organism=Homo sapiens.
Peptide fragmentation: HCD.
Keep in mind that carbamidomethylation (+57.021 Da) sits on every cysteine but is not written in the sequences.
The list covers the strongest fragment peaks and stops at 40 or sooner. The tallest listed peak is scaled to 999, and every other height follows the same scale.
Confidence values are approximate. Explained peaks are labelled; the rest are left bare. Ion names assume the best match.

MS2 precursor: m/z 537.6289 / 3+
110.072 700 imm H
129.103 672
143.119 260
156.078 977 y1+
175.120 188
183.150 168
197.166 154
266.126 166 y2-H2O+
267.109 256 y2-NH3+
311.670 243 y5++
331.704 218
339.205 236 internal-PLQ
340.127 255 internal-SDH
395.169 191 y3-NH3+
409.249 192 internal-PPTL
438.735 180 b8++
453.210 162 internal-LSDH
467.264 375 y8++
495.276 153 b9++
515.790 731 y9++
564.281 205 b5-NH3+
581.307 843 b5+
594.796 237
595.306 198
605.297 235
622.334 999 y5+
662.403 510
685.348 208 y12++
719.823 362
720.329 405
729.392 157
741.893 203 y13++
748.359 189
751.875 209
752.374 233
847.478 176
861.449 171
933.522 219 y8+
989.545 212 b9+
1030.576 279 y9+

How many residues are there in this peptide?
14 amino acid residues.

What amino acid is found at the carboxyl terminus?
Histidine (H).

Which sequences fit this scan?
1. KLSDHPPTLPLQQH (almost certain)

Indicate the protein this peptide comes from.
GRB2-related adapter protein 2 (GRAP2, O75791), residues 185 to 198.